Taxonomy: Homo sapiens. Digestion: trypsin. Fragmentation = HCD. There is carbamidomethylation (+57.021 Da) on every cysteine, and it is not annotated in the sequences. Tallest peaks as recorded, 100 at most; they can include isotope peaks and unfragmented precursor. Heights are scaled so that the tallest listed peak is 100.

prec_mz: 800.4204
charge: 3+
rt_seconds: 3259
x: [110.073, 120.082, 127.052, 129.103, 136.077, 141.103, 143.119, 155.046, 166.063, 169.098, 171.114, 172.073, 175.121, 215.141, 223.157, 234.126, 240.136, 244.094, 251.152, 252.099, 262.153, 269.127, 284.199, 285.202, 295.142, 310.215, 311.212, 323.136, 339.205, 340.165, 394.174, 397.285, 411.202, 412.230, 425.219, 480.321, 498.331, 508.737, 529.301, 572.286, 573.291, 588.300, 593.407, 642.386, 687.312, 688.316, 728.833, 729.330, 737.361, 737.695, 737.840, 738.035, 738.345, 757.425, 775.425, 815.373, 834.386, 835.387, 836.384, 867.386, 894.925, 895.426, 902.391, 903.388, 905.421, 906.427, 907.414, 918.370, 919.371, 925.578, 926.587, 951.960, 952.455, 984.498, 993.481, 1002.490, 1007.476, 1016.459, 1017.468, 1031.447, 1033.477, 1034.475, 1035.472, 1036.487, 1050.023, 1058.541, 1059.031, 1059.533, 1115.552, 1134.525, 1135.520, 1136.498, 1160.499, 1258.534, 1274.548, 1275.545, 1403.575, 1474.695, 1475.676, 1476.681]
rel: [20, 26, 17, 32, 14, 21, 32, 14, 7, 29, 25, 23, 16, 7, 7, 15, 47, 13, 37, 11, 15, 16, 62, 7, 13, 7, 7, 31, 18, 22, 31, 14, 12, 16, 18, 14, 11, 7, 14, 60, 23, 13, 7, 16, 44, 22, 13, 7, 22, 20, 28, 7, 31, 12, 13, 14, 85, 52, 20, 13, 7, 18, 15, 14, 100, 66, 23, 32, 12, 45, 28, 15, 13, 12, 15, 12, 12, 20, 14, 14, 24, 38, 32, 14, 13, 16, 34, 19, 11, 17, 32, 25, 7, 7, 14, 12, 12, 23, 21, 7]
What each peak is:
y1: 175.121
y2: 262.153
y3: 425.219
y4: 572.286
y5: 687.312
y6: 834.386
y7: 905.421
y8: 1034.475
y9: 1135.520
y13: 1474.695
y13^2: 737.840
y16^2: 894.925
y19^2: 1058.541
b2: 171.114
b3: 284.199
b4: 397.285
b5: 498.331
b9: 925.578
y8-18: 1016.459
y8-18^2: 508.737
y13-18^2: 728.833
y18-17^2: 993.481
y19-17^2: 1050.023
b5-18: 480.321
b6-18: 593.407
a2: 143.119
int(LT): 215.141
int(PGGQ): 340.165
F immonium: 120.082
Y immonium: 136.077
b3 M+1: 285.202
y4 M+1: 573.291
y5 M+1: 688.316
y13-18^2 M+1: 729.330
y13^2 M+1: 738.345
y6 M+1: 835.387
y6 M+2: 836.384
y7 M+1: 906.427
b9 M+1: 926.587
y8-18 M+1: 1017.468
y8 M+1: 1035.472
Sequence: GLILTLKGEPGGQTQ(deam)AFDFYSR
Confidence in the match: 60%
Competing matches: GLILTLKGEPGGQ(deam)TQAFDFYSR (confidence 35%)
Source protein: Phenazine biosynthesis-like domain-containing protein (PBLD, P30039); Observed mass: 2398.239 Da